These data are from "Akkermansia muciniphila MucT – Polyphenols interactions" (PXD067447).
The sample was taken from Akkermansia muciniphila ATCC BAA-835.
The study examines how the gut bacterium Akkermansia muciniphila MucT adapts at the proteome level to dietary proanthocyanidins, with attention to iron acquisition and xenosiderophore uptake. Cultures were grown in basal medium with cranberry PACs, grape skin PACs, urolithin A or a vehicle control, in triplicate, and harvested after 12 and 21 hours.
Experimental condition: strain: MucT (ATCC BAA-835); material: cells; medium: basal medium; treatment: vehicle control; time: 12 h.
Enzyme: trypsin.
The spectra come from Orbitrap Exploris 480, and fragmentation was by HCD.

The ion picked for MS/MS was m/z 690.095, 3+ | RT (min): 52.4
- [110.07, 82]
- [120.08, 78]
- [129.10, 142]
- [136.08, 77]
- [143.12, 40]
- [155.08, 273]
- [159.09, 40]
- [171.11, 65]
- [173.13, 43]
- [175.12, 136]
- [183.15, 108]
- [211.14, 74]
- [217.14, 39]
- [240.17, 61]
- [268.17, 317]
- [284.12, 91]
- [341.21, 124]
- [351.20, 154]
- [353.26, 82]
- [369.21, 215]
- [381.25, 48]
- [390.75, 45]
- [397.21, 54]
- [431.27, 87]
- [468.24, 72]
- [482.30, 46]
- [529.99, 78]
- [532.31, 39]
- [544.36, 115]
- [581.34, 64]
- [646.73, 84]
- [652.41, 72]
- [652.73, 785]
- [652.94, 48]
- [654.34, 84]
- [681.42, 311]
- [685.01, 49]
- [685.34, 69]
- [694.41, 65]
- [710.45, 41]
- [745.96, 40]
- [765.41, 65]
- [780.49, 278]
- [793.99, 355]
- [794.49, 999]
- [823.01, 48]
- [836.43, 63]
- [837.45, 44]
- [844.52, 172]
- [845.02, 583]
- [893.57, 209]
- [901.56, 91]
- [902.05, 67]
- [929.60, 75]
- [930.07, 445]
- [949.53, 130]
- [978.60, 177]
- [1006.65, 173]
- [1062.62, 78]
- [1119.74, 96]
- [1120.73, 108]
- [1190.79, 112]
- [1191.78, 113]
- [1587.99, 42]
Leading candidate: IPGITPADIALLLVHLQKR
Probability correct: 99%
Lower-ranked matches: none found
Modifications: none | Elemental formula: C96H166N26O24 | Theoretical neutral mass: 2067.2568 Da | Intensity explained: 42% | Bonds covered: 14 of 18 | Species: Akkermansia muciniphila | Precursor neutral mass: 2067.263 Da | Residues whose order the peaks leave open: I1-P2, P6-D8, Q17-K18
What each peak is: y14^2+ at 793.99, b3 at 268.17, y5 at 681.42, y6 at 780.49, PGIT internal at 369.21, y7 at 893.57, y8 at 1006.65, y15^2+ at 844.52, y1 at 175.12, b10 at 949.53, y5^2+ at 341.21, y4 at 544.36, y10 at 1190.79, a2 at 183.15, y9 iso1 at 1120.73, y9 at 1119.74, PAD internal at 284.12, y3 at 431.27, a4 at 353.26, Imm-H at 110.07, b11 at 1062.62, b2 at 211.14, PADIA internal at 468.24, b8 at 765.41, a3 at 240.17, PADI internal at 397.21, b4 at 381.25, b5 at 482.30, y6^2+ at 390.75